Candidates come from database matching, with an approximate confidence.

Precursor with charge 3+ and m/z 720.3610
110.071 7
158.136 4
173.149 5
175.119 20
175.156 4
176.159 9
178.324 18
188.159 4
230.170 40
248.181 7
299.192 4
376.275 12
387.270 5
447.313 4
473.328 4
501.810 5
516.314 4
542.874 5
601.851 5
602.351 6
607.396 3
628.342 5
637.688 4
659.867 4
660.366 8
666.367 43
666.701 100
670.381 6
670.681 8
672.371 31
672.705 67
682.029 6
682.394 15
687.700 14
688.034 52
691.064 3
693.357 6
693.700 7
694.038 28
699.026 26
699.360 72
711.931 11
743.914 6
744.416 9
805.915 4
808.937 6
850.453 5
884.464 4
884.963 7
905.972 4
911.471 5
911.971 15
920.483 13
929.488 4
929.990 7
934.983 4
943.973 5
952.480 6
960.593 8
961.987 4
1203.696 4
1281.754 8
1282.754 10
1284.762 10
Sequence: [+229.1629]-S[+79.9663]M[+15.9949]EFHAEK[+229.1629]EEIVR - probable
Calculated mass: 2158.0536 Da | Precursor error: +3.5 ppm | Bond coverage: 7 of 12 | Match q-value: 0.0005 | Organism: Mus musculus | Neutral mass: 2158.061 Da
Peak annotations:
110.071 7 imm(H)
158.136 4 n/a
173.149 5 n/a
175.119 20 y1
175.156 4 n/a
176.159 9 n/a
178.324 18 n/a
188.159 4 n/a
230.170 40 intact tag
248.181 7 n/a
299.192 4 n/a
376.275 12 n/a
387.270 5 y3
447.313 4 n/a
473.328 4 n/a
501.810 5 y6 2+
516.314 4 y4
542.874 5 n/a
601.851 5 y8 2+
602.351 6 y8 2+ isotope
607.396 3 n/a
628.342 5 n/a
637.688 4 n/a
659.867 4 n/a
660.366 8 n/a
666.367 43 n/a
666.701 100 n/a
670.381 6 y9 2+
670.681 8 n/a
672.371 31 n/a
672.705 67 n/a
682.029 6 n/a
682.394 15 n/a
687.700 14 parent-H3PO4 3+
688.034 52 n/a
691.064 3 n/a
693.357 6 n/a
693.700 7 n/a
694.038 28 n/a
699.026 26 parent-CH4SO 3+
699.360 72 n/a
711.931 11 n/a
743.914 6 y10 2+
744.416 9 y10 2+ isotope
805.915 4 n/a
808.937 6 n/a
850.453 5 n/a
884.464 4 n/a
884.963 7 n/a
905.972 4 n/a
911.471 5 n/a
911.971 15 n/a
920.483 13 n/a
929.488 4 n/a
929.990 7 n/a
934.983 4 n/a
943.973 5 n/a
952.480 6 n/a
960.593 8 n/a
961.987 4 n/a
1203.696 4 n/a
1281.754 8 n/a
1282.754 10 n/a
1284.762 10 n/a

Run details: The sample comes from Mus musculus. Experimental condition: strain: C57BL/6J; material: quadriceps muscle; extract: TiO2 phosphopeptide enrichment (acetyl-lysine flow-through); sex: female; mixed groups: young, aged, aged + Corylin, pooled reference. Enzyme used for proteolysis: trypsin. Spectra from Orbitrap Fusion Lumos.